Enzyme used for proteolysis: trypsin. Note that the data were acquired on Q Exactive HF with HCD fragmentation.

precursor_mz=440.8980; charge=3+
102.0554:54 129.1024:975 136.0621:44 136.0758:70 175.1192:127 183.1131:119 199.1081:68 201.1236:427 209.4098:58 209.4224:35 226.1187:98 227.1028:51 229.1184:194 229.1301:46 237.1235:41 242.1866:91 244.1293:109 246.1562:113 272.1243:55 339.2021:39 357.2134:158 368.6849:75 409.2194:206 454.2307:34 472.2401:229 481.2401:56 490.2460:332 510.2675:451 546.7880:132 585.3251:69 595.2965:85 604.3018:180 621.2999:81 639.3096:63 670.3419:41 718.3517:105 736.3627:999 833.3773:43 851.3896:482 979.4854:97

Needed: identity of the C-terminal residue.
R (arginine).

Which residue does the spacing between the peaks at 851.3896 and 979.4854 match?
The spacing of 128.0958 matches lysine (K), whose residue mass is 128.0950.

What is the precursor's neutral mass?
1319.672 Da, calculated as (m/z − 1.00728) × 3.

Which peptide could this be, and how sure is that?
IDIKDPETYAR (prob. 99%)

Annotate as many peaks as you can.
175.1192 y1 | 246.1562 y2 | 409.2194 y3 | 510.2675 y4 | 639.3096 y5 | 736.3627 y6 | 368.6849 y6^2+ | 851.3896 y7 | 979.4854 y8 | 490.2460 y8^2+ | 546.7880 y9^2+ | 604.3018 y10^2+ | 229.1184 b2 | 585.3251 b5 | 229.1301 y2-NH3 | 621.2999 y5-H2O | 718.3517 y6-H2O | 833.3773 y7-H2O | 481.2401 y8-H2O^2+ | 595.2965 y10-H2O^2+ | 201.1236 a2 | 199.1081 internal PE-CO | 227.1028 internal PE | 242.1866 internal IK | 244.1293 internal KD | 357.2134 internal DIK | 472.2401 internal DIKD | 102.0554 immonium E | 136.0758 immonium Y

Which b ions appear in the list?
b2 and b5.

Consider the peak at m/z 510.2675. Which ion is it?
Identity of m/z 510.2675: y4 - the last 4 residues (TYAR), charge 1+.